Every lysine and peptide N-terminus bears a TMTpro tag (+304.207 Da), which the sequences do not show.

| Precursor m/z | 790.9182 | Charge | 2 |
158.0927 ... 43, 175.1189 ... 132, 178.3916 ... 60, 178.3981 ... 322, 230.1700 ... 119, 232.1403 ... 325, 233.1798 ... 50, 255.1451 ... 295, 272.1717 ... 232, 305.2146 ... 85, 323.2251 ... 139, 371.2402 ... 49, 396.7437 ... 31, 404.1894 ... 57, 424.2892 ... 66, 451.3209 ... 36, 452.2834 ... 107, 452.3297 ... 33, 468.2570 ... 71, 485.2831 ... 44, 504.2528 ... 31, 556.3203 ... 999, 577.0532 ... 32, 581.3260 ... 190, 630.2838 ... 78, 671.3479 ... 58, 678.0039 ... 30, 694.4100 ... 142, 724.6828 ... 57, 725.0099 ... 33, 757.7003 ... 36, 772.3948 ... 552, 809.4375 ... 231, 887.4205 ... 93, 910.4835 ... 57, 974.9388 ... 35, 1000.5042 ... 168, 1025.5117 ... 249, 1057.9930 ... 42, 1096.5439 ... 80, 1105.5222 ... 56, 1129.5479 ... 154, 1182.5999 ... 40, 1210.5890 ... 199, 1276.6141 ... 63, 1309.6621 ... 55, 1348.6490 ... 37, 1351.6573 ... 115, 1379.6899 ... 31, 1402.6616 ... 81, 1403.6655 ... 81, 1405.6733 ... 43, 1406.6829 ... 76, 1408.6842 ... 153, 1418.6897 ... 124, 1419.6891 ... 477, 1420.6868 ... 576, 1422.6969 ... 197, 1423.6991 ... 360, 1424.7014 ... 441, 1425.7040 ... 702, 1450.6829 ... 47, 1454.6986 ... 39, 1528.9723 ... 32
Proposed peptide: FEIDTDANVPR
Posterior probability: 0.99
Error: +3.3 ppm
Source protein: ATP synthase subunit gamma, mitochondrial (ATP3, P38077)
Protein positions: 230-240
Taxon: Saccharomyces cerevisiae
Fragment ions:
175.12	y1
272.17	y2
371.24	y3
485.28	y4
556.32	y5
671.35	y6
772.39	y7
887.42	y8
1000.50	y9
1129.55	y10
452.28	b1
581.33	b2
694.41	b3
809.44	b4
910.48	b5
1025.51	b6
1096.54	b7
1210.59	b8
1309.66	b9
158.09	y1-NH3
255.15	y2-NH3
468.26	y4-NH3
424.29	a1
1182.60	a8
305.21	tag ion

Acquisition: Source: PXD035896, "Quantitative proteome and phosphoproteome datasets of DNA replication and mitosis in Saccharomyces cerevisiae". The sample material stems from Saccharomyces cerevisiae. enzyme=trypsin. Fragmented by HCD.